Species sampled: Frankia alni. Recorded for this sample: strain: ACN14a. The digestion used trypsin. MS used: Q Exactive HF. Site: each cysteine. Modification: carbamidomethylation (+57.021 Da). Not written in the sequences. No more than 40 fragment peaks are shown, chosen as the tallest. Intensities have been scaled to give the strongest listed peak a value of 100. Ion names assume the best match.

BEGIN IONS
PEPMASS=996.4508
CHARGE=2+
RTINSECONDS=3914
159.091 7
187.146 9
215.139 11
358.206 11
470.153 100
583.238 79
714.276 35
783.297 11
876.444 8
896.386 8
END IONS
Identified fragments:
470.15  b5
583.24  b6
714.28  b7
783.30  b8-H2O
215.14  TI internal
187.15  TI-CO internal
896.39  b9-H2O
159.09  imm W
Peptide call: [-17.0265]-QGEGDLMSLISGGETWTID, probability 0.60
Measured neutral mass: 1990.887 Da